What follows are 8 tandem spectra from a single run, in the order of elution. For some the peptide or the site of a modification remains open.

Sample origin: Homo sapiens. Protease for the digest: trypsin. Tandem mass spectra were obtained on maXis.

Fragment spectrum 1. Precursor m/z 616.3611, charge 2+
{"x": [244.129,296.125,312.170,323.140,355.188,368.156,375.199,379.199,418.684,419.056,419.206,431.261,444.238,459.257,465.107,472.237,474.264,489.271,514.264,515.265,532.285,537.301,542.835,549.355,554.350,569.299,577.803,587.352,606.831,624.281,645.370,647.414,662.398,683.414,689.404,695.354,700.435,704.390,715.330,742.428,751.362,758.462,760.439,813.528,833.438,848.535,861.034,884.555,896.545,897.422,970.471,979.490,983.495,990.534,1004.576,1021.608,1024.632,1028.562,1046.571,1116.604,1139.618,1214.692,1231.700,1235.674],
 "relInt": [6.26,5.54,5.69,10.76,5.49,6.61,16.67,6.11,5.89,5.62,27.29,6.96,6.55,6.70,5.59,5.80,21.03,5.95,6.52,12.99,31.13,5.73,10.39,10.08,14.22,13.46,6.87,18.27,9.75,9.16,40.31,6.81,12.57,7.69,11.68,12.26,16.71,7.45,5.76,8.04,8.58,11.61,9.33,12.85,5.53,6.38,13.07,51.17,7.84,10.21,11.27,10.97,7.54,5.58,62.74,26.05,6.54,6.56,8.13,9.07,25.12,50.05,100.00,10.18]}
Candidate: N[Ammonia-loss]LHALILVNNK
Reliability: 0.70
Other candidates: none
Fragment annotation: 375.20 is y3 +NNK | 474.26 is y4 +V | 587.35 is y5 +L | 700.44 is y6 +I | 813.53 is y7 +L | 884.56 is y8 +A | 1021.61 is y9 +H | 419.21 is b4 | 532.29 is b5 +L | 645.37 is b6 +I | 758.46 is b7 +L | 244.13 is y2-NH3 | 683.41 is y6-NH3 | 1004.58 is y9-NH3 | 515.27 is b5-NH3

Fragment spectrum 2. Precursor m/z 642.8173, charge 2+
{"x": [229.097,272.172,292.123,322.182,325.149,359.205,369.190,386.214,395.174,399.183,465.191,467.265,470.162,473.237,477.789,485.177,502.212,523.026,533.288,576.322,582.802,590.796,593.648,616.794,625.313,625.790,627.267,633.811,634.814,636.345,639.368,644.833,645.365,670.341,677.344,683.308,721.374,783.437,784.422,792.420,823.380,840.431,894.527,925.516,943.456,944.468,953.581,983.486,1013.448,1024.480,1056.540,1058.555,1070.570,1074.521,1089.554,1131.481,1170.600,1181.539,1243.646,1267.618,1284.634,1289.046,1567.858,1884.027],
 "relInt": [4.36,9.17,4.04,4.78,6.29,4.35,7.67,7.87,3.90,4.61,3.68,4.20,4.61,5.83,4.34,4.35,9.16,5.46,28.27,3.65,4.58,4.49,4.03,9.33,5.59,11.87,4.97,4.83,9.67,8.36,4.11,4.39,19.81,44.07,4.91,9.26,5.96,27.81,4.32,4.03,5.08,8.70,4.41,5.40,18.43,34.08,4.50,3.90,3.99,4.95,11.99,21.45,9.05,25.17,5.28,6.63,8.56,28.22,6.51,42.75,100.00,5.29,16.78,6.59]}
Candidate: NNLC[Carbamidomethyl]LHFNPR
Reliability: 0.99
Other candidates: none
Error: +0.6 ppm
Peptide ends: one end was not made by the enzyme
Fragment annotation: 272.17 is y2 +PR | 386.21 is y3 +N | 533.29 is y4 +F | 670.34 is y5 +H | 783.44 is y6 +L | 943.46 is y7 +C[Carbamidomethyl] | 1056.54 is y8 +L | 1170.60 is y9 +N | 229.10 is b2 +NN | 502.21 is b4 +LC[Carbamidomethyl] | 1013.45 is b8 | 369.19 is y3-NH3 | 325.15 is b3-NH3 | 485.18 is b4-NH3 | 633.81 is p-H2O²⁺ | 1284.63 is p

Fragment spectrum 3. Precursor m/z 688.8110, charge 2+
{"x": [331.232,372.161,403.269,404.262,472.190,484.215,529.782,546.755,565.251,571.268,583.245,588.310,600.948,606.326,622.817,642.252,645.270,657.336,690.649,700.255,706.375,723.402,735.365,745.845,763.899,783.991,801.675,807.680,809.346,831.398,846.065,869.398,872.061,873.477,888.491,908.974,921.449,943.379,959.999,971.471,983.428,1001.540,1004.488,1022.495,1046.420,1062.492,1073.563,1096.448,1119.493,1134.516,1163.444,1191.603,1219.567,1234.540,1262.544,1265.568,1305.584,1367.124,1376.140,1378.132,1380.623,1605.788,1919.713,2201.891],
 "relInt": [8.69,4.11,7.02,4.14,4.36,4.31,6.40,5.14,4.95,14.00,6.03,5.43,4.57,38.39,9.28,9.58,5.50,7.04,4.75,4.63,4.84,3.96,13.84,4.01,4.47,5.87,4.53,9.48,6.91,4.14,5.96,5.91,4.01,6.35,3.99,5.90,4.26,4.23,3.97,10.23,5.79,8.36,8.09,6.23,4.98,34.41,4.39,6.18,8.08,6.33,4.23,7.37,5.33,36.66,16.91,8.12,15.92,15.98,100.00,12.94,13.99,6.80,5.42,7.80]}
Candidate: AAD[Dehydrated]DTWEPFASGK
Reliability: 0.35
Other candidates: AADD[Dehydrated]TWEPFASGK, probability 0.35; AADDT[Dehydrated]WEPFASGK, probability 0.15
Too few site-determining ions to place the modification firmly.
Fragment annotation (best match): 606.33 is y6 | 735.37 is y7 +E | 921.45 is y8 +W | 1022.50 is y9 +T | 1234.54 is y11 +D[Dehydrated]D | 1305.58 is y12 +A | 642.25 is b6 | 588.31 is y6-H2O | 1004.49 is y9-H2O

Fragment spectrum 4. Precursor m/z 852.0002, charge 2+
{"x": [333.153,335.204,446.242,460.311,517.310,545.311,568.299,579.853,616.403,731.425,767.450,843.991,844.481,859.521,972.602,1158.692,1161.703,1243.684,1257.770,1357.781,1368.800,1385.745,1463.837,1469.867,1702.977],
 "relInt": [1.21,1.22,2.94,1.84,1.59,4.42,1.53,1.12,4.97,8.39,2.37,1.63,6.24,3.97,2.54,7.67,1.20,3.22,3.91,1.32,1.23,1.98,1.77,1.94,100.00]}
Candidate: LGFQVWLKN[Deamidated]GVILSK
Reliability: 0.99
Other candidates: none
Error: +2.4 ppm
Fragment annotation: 460.31 is y4 | 616.40 is y6 +GV | 731.43 is y7 +N[Deamidated] | 859.52 is y8 +K | 972.60 is y9 +L | 1158.69 is y10 +W | 579.85 is y10²⁺ | 1257.77 is y11 +V | 446.24 is b4 | 545.31 is b5 +V | 844.48 is b7 +WL | 1243.68 is b11 | 1469.87 is b13 +IL | 1368.80 is y12-NH3

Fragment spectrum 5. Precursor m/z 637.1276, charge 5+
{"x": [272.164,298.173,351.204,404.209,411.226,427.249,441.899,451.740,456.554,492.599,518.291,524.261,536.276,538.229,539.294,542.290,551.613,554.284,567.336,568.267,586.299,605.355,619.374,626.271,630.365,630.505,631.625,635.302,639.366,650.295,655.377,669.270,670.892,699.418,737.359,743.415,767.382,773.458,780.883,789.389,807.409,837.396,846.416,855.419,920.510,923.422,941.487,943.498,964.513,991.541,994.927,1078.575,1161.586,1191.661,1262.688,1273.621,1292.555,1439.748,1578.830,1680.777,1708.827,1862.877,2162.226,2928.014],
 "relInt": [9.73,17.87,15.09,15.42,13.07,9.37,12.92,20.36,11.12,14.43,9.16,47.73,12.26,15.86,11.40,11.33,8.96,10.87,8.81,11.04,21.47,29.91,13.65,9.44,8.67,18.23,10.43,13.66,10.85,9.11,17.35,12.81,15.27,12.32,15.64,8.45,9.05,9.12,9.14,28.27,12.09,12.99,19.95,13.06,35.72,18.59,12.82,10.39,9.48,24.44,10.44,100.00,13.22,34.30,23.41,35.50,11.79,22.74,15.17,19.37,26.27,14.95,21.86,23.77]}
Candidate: [Carbamidomethyl]-KVADALTNAVAHVDDMPNALSALSDLHAHK
Reliability: 0.20
Other candidates: K[Carbamidomethyl]VADALTNAVAHVDDMPNALSALSDLHAHK, probability 0.10; KVAD[Carbamidomethyl]ALTNAVAHVDDMPNALSALSDLHAHK, probability 0.05
Too few site-determining ions to place the modification firmly.
Fragment annotation (best match): 605.36 is y5 | 807.41 is y7 +SD | 404.21 is y7²⁺ | 920.51 is y8 +L | 991.54 is y9 +A | 1078.58 is y10 +S | 1191.66 is y11 +L | 1262.69 is y12 +A | 542.29 is b5 | 655.38 is b6 +L | 941.49 is b9 +TNA | 789.39 is b15²⁺ | 1708.83 is b16 +M | 451.74 is y8-H2O²⁺ | 780.88 is b15-NH3²⁺ | 846.42 is b16-NH3²⁺

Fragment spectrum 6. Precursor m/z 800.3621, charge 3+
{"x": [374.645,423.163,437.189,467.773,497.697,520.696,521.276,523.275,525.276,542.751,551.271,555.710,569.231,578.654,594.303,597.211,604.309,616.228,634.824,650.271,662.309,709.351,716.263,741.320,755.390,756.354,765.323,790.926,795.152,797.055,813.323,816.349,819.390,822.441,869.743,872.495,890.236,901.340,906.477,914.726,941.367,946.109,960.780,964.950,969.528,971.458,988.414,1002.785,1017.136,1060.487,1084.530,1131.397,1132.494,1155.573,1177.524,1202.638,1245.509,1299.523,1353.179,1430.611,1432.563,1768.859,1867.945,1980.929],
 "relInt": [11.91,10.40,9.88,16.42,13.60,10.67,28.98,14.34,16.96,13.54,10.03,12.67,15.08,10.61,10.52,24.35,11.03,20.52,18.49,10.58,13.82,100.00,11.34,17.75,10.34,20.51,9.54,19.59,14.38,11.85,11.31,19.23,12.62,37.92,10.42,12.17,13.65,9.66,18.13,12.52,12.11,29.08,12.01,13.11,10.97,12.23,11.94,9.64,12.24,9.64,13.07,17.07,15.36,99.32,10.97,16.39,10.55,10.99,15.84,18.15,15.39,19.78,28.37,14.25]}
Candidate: FGSYC[Carbamidomethyl]PTTC[Carbamidomethyl]GIADFLSTYQT[Dehydrated]K
Reliability: 0.35
Other candidates: none
Fragment annotation: 521.28 is y4 | 709.35 is y6 +ST | 822.44 is y7 +L | 1084.53 is y9 +DF | 1155.57 is y10 +A | 634.82 is y11²⁺ +I | 813.32 is b7 | 604.31 is y5-H2O | 437.19 is b4-H2O | 597.21 is b5-H2O

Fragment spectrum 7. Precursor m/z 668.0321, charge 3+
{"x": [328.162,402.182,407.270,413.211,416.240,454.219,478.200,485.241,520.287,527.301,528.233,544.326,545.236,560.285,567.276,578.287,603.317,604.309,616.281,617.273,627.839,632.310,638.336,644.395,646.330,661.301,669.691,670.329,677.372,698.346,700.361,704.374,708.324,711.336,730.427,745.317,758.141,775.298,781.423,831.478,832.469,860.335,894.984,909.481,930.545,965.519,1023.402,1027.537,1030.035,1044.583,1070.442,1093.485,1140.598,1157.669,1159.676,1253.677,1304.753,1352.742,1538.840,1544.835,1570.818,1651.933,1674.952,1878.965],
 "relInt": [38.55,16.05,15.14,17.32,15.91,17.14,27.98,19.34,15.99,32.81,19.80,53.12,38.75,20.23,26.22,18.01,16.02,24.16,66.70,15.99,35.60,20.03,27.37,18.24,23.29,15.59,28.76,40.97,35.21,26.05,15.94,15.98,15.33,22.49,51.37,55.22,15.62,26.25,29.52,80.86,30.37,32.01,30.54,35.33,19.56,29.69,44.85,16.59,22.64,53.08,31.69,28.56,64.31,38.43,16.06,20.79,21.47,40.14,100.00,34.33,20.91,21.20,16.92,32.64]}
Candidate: [Carbamidomethyl]-GVNLQEFLNVTSVHLFK
Reliability: 0.70
Other candidates: none
Fragment annotation: 407.27 is y3 +LFK | 544.33 is y4 +H | 730.43 is y6 +SV | 831.48 is y7 +T | 416.24 is y7²⁺ | 930.55 is y8 +V | 1044.58 is y9 +N | 1157.67 is y10 +L | 1304.75 is y11 +F | 781.42 is y13²⁺ +QE | 1674.95 is y14 +L | 894.98 is y15²⁺ +N | 328.16 is b3 +[Carbamidomethyl]-GVN | 698.35 is b6 +LQE | 527.30 is y4-NH3 | 1544.84 is y13-NH3

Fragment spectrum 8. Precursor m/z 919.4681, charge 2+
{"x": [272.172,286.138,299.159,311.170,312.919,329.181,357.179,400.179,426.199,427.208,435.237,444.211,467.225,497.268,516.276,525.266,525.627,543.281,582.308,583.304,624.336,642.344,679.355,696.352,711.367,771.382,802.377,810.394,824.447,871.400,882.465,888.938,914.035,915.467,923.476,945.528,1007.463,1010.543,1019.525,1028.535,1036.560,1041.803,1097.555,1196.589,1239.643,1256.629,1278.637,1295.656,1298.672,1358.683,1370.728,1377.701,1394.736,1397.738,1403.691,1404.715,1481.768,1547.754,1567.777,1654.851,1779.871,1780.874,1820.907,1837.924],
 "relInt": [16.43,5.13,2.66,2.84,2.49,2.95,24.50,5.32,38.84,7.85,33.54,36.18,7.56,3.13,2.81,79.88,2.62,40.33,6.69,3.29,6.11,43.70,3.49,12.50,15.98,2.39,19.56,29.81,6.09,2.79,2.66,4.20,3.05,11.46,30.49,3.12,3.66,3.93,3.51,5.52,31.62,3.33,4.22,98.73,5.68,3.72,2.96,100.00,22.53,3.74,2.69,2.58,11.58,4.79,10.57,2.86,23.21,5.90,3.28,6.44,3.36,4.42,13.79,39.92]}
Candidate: no confident match